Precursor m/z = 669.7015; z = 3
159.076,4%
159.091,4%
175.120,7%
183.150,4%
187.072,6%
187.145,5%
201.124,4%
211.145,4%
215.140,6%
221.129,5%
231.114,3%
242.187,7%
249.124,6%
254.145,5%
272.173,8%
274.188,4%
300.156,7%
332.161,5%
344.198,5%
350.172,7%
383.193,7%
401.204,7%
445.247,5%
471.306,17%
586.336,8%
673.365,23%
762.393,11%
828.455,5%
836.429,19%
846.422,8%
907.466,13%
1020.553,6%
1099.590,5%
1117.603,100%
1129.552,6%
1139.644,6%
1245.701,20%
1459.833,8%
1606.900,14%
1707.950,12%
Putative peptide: ADLTFTLKPLAYSDAKPR
Confidence: 99%
Not ruled out: none
PTMs: none; Mass error: -0.5 ppm; Intensity explained: 86%; Bonds covered: 14 of 17; From protein: phospholipase C (plcN2, A0ABY3YY99); Residues: 640-657; Neutral mass: 2006.083 Da; Order not shown by the fragments: A1-D2, T6-L7, A15-K16
Matched peaks:
a2: 159.076
y1: 175.120
internal PL-CO: 183.150
b2: 187.072
internal LT-CO: 187.145
internal PL: 211.145
internal LT: 215.140
internal TF-CO: 221.129
internal TF-H2O: 231.114
internal LK: 242.187
internal TF: 249.124
y2: 272.173
b3: 300.156
internal TFT-H2O: 332.161
internal TFT: 350.172
b4-H2O: 383.193
b4: 401.204
internal PLAY: 445.247
y4: 471.306
y5: 586.336
y6: 673.365
y7: 836.429
y8: 907.466
y9: 1020.553
y10-H2O: 1099.590
y10: 1117.603
y11: 1245.701
y13: 1459.833
y14: 1606.900
y15: 1707.950

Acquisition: In terms of species, the sample is from Streptomyces rimosus subsp. rimosus. Sample conditions: material: cells. Proteolysis: trypsin. MS instrument: Q Exactive HF. The peak lists were processed by MaxQuant, which moves fragments of known charge to their 1+ m/z.